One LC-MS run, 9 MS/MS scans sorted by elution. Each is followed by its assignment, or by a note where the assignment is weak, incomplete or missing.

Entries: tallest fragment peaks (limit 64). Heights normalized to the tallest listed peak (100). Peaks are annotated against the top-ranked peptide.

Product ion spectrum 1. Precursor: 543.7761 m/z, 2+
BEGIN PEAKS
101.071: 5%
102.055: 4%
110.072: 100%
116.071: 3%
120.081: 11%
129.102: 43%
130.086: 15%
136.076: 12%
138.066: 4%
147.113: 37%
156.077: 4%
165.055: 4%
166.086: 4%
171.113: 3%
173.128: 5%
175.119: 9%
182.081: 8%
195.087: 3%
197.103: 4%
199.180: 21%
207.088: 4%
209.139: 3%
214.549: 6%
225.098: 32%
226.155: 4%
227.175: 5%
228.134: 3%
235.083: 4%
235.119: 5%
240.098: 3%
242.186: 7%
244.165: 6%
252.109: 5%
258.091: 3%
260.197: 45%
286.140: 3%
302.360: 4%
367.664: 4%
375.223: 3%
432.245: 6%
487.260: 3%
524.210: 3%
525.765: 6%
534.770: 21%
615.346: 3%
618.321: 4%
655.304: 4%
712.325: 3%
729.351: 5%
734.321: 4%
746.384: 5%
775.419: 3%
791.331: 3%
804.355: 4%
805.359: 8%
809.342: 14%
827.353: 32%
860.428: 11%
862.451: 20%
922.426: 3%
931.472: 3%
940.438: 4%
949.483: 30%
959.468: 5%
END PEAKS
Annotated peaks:
147.113,y1 +K
260.197,y2 +L
375.223,y3 +D
432.245,y4 +G
775.419,y7 +TEL
862.451,y8 +S
949.483,y9 +S
225.098,b2 +HS
655.304,b6
712.325,b7 +G
827.353,b8 +D
940.438,b9 +L
129.102,y1-18
130.086,y1-17
242.186,y2-18
931.472,y9-18
207.088,b2-18
524.210,b5-18
809.342,b8-18
922.426,b9-18
197.103,a2
534.770,precursor-18^2
171.113,internal LG
286.140,internal LGD
102.055,immonium E
110.072,immonium H
Proposed peptides:
1. HSSTELGDLK (99%)

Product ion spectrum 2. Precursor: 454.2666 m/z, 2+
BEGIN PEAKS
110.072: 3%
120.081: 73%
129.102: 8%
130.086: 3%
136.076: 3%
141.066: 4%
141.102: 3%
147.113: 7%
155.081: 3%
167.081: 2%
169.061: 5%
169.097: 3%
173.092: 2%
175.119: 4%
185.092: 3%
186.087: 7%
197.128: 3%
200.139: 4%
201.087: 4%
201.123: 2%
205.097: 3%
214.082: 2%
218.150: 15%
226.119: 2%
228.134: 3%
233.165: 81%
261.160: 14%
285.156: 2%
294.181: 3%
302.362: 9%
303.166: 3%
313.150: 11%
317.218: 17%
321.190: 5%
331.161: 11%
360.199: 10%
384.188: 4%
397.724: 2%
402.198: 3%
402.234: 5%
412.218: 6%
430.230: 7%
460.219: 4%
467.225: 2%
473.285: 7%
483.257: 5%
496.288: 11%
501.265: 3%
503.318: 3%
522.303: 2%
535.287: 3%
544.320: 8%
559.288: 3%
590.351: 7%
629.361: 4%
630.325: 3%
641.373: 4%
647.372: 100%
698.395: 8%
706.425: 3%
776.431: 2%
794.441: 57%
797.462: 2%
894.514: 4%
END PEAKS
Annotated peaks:
147.113,y1 +K
218.150,y2 +A
317.218,y3 +V
503.318,y5 +SV
590.351,y6 +S
647.372,y7 +G
794.441,y8 +F
397.724,y8^2
261.160,b2 +IF
129.102,y1-18
130.086,y1-17
200.139,y2-18
201.123,y2-17
629.361,y7-18
776.431,y8-18
233.165,a2
205.097,internal FG
331.161,internal GSSV
120.081,immonium F
Proposed peptides:
1. IFGSSVVAK (99%)

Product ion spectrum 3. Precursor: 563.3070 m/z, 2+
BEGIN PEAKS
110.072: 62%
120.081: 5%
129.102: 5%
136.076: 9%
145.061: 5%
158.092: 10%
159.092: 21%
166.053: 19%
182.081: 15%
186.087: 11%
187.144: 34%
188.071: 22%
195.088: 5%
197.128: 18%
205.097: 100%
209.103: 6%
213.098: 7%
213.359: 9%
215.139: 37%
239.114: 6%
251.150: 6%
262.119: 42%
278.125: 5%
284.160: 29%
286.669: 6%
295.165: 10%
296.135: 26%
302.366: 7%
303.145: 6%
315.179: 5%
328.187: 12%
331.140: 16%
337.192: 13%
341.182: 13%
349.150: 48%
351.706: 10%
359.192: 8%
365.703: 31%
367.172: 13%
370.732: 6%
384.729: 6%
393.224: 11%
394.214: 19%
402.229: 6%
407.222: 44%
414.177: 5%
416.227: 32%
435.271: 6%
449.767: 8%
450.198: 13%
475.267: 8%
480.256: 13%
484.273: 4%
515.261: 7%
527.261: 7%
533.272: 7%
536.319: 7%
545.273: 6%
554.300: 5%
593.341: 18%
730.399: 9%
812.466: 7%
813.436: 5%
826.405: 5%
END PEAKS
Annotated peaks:
182.081,y1 +Y
295.165,y2 +L
533.272,y4 +HT
484.273,y8^2
296.135,b3 +TGH
367.172,b4 +A
480.256,b5 +L
593.341,b6 +L
730.399,b7 +H
365.703,b7^2
416.227,b8^2 +T
515.261,y4-18
812.466,y7-18
475.267,y8-18^2
278.125,b3-18
813.436,b8-18
407.222,b8-18^2
554.300,precursor-18^2
435.271,internal HALL
110.072,immonium H
136.076,immonium Y
Proposed peptides:
1. TGHALLHTLY (99%)

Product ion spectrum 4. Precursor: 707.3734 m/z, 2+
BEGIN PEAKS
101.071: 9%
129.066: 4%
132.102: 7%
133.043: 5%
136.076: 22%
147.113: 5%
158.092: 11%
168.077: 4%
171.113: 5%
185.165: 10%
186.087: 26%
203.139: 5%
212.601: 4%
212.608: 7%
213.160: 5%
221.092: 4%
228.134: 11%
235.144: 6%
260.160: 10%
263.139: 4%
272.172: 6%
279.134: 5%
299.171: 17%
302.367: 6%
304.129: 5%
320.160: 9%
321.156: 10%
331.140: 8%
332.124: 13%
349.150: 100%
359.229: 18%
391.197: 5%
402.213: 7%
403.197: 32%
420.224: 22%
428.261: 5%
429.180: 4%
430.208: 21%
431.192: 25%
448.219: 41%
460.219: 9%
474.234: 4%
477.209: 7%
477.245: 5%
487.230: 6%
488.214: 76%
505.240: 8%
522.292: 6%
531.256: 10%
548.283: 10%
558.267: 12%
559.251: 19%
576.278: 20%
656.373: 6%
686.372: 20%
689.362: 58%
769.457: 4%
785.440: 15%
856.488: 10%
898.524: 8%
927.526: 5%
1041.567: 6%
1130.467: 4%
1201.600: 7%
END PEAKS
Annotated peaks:
272.172,y2 +PR
428.261,y4 +GV
656.373,y6 +VE
769.457,y7 +I
856.488,y8 +S
927.526,y9 +A
1041.567,y10 +N
1201.600,y11 +C(+57.02)
213.160,b2 +VI
487.230,b4 +C(+57.02)N
558.267,b5 +A
158.092,y1-17
185.165,a2
133.043,immonium C(cam)
Proposed peptides:
1. VIC(+57.02)NASIVEGVPR (90%)

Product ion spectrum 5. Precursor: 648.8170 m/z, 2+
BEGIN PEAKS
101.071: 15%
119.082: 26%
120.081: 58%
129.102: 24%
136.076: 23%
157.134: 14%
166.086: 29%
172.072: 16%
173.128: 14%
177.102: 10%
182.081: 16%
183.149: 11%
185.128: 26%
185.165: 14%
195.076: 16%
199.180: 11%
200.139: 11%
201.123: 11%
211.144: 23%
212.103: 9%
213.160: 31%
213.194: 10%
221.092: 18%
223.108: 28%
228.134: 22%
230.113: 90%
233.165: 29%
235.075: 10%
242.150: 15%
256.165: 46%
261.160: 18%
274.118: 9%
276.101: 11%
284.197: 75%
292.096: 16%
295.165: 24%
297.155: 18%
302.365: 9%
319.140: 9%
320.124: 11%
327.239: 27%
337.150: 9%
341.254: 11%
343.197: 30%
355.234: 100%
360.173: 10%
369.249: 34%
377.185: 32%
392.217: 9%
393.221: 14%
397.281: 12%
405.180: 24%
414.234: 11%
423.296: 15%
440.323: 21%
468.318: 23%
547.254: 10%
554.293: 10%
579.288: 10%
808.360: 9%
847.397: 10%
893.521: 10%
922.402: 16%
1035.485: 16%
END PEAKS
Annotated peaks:
166.086,y1 +F
223.108,y2 +G
337.150,y3 +N
230.113,b2 +TQ
343.197,b3 +L
414.234,b4 +A
847.397,b8
319.140,y3-18
320.124,y3-17
212.103,b2-18
554.293,b6-18
101.071,immonium Q
120.081,immonium F
Proposed peptides:
1. TQLASAM(+15.99)QLNGF (99%)

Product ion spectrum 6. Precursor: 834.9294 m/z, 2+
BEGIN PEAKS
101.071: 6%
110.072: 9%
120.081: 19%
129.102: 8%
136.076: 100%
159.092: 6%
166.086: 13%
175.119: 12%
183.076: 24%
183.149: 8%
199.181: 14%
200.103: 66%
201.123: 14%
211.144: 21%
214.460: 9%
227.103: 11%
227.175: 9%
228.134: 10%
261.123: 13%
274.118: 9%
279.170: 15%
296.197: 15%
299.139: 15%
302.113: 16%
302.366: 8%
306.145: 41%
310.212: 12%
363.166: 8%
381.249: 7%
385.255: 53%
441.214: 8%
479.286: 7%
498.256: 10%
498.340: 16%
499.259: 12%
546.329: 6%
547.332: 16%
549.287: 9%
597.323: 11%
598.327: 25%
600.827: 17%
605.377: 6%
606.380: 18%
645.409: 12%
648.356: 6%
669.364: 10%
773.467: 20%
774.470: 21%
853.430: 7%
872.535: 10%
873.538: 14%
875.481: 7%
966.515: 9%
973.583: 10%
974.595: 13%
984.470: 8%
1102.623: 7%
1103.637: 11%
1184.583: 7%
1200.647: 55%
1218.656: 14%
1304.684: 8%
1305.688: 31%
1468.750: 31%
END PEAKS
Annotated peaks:
549.287,y5
648.356,y6 +V
875.481,y8 +NL
1200.647,y11 +PEV
600.827,y11^2
306.145,b3 +AAY
129.102,y1-18
136.076,immonium Y
Proposed peptides:
1. AAYYPEVNLVLN(+0.98)SSK (70%)
2. none of these (30%)

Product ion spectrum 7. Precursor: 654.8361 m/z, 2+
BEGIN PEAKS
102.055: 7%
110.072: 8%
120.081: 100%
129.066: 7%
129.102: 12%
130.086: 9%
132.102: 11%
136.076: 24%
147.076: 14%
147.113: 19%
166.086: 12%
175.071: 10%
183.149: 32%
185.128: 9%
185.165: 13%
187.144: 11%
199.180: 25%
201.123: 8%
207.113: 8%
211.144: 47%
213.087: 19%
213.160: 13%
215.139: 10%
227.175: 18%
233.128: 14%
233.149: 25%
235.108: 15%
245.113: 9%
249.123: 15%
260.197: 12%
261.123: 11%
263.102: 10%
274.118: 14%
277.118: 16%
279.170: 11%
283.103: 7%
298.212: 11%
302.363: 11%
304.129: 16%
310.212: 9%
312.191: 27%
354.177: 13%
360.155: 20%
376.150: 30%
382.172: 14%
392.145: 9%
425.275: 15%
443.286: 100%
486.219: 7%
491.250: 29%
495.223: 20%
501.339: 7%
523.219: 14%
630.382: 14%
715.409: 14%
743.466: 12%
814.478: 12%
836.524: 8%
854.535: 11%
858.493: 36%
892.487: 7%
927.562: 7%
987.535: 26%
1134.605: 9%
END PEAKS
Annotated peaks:
147.113,y1 +K
260.197,y2 +I
501.339,y4 +QI
630.382,y5 +E
743.466,y6 +I
858.493,y7 +D
987.535,y8 +E
1134.605,y9 +F
175.071,b2 +SS
129.102,y1-18
130.086,y1-17
304.129,b3-18
147.076,a2
392.145,internal FED
486.219,internal DIEQ
102.055,immonium E
120.081,immonium F
Proposed peptides:
1. SSFEDIEQIIK (99%)

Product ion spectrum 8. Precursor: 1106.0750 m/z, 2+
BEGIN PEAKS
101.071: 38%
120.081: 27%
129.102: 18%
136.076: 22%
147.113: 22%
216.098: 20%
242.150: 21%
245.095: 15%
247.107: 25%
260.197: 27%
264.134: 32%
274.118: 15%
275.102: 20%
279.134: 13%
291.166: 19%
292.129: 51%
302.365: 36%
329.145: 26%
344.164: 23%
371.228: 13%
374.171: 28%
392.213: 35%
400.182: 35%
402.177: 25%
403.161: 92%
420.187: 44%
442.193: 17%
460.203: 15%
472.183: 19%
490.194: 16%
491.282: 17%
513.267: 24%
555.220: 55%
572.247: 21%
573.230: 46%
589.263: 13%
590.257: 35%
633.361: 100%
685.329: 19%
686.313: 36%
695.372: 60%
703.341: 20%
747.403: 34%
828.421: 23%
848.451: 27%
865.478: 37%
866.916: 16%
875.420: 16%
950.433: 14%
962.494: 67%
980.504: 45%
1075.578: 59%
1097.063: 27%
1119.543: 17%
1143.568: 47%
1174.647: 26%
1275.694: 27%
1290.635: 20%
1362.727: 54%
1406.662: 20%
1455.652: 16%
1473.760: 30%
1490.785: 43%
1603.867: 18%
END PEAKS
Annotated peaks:
147.113,y1 +K
260.197,y2 +I
633.361,y5 +PFE
747.403,y6 +N
848.451,y7 +T
962.494,y8 +N
1075.578,y9 +I
1174.647,y10 +V
1275.694,y11 +T
1362.727,y12 +S
1490.785,y13 +Q
1603.867,y14 +I
292.129,b2 +QY
420.187,b3 +Q
129.102,y1-18
371.228,y3-18
1473.760,y13-17
274.118,b2-18
275.102,b2-17
402.177,b3-18
403.161,b3-17
490.194,b4-17
590.257,b5-18
703.341,b6-18
101.071,a1
264.134,a2
1097.063,precursor-18^2
216.098,internal QS
242.150,internal IQ
374.171,internal PFE
120.081,immonium F
136.076,immonium Y
Proposed peptides:
1. QYQSTIQSTVINTNPFEIK (90%)

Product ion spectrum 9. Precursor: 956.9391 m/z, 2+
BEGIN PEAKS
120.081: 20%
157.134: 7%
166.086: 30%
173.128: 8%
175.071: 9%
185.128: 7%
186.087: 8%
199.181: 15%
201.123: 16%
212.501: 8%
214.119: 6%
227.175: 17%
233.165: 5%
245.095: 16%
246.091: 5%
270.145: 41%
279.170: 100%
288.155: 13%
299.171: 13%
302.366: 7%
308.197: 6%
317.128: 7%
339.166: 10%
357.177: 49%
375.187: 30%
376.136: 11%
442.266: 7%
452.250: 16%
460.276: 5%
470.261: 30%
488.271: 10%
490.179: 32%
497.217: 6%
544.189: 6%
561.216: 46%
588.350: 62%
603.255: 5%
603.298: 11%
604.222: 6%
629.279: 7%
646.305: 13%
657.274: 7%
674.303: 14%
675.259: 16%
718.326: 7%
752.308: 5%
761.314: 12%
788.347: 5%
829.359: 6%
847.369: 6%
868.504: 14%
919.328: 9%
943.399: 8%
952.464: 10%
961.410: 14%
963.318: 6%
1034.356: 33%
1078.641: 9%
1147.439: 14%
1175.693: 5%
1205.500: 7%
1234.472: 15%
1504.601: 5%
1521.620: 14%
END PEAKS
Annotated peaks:
166.086,y1 +F
279.170,y2 +L
952.464,y8
175.071,b2 +SS
288.155,b3 +L
375.187,b4 +S
488.271,b5 +I
603.298,b6 +D
718.326,b7 +D
847.369,b8 +E
961.410,b9 +N
1205.500,b11 +PM(+15.99)
1521.620,b14 +MNA
270.145,b3-18
357.177,b4-18
470.261,b5-18
829.359,b8-18
943.399,b9-18
1504.601,b14-17
460.276,a5
157.134,internal AI-28
173.128,internal SL-28
185.128,internal AI
186.087,internal NA
199.181,internal IL-28
201.123,internal SL
227.175,internal IL
245.095,internal PM(+15.99)
246.091,internal MN
299.171,internal NAI
317.128,internal MNA
376.136,internal PM(+15.99)M
490.179,internal NPM(+15.99)M
561.216,internal PM(+15.99)MNA
674.303,internal PM(+15.99)MNAI
120.081,immonium F
Proposed peptides:
1. SSLSIDDENPM(+15.99)MNAILF (98%)

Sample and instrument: Source species: Legionella pneumophila. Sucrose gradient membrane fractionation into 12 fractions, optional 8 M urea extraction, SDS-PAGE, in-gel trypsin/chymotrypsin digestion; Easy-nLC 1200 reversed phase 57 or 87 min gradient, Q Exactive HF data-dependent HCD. Peptides were generated by digestion with trypsin. Fragmentation mode: HCD.